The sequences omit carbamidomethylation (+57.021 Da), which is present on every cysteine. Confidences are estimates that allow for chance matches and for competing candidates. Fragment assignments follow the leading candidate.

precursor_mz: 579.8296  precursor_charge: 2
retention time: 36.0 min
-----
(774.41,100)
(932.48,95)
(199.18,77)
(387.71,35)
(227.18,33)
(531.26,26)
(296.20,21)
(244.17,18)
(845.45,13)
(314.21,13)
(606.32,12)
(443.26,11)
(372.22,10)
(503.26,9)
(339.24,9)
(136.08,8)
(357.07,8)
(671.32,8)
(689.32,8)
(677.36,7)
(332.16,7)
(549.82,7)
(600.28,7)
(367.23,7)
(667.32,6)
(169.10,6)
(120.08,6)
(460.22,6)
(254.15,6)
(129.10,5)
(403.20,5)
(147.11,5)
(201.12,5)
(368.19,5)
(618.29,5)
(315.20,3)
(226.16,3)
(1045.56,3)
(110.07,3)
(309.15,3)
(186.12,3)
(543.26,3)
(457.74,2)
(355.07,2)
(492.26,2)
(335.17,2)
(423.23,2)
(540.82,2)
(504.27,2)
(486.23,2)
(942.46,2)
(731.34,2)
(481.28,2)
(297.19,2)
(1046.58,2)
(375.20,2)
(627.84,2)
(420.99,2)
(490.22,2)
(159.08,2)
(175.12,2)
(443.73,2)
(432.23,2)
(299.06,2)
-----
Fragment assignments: y1 +K at 147.11; y2 +P at 244.17; y3 +A at 315.20; y4 +G at 372.22; y5 +A at 443.26; y6 +Y at 606.32; y7 +A at 677.36; y8 +P at 774.41; y8^2 at 387.71; y9 +A at 845.45; y9^2 at 423.23; y10 +S at 932.48; y11 +L at 1045.56; b2 +LL at 227.18; b3 +S at 314.21; y1-H2O at 129.10; y2-H2O at 226.16; y3-H2O at 297.19; y10-H2O^2 at 457.74; b3-H2O at 296.20; b4-H2O at 367.23; a2 at 199.18; internal SA at 159.08; internal AP at 169.10; internal LS at 201.12; internal PAY at 332.16; internal APAY at 403.20; internal PAYAG at 460.22; internal PAYAGA at 531.26; Y immonium at 136.08
Possible sequences:
  LLSAPAYAGAPK - near certain
Chemical formula: C54H87N13O15
Share of listed intensity explained: 81%
Backbone bonds with an ion: 11 of 11
Residues the ladder does not order: none

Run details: The sample derives from Homo sapiens. The technique used to fragment the peptides was HCD.